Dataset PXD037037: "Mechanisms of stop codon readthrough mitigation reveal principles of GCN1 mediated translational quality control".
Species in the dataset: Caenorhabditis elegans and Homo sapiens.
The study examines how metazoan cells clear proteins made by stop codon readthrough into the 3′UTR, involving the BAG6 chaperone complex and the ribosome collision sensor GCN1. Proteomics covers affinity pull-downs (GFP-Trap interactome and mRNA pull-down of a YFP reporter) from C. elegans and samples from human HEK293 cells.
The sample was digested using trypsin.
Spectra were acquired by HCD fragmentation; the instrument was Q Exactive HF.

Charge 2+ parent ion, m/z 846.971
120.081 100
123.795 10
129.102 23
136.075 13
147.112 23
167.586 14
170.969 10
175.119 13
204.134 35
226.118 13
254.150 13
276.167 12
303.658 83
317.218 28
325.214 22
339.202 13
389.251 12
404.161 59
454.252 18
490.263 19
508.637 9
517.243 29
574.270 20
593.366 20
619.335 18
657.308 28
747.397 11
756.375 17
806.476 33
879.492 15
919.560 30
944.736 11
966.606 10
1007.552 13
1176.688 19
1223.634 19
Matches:
* C[Pyro-carbamidomethyl]IFLGTVLGGVYILGK	70%
* anything else	30%
Annotated peaks: immonium F = 120.081, b3 = 404.161, y2 = 204.134, y8 = 806.476, y9 = 919.560, b4 = 517.243, b6-H2O = 657.308, y3 = 317.218, y1-H2O = 129.102, y1 = 147.112, y5 = 593.366, b5 = 574.270, y12 = 1176.688, b7-H2O = 756.375, immonium Y = 136.075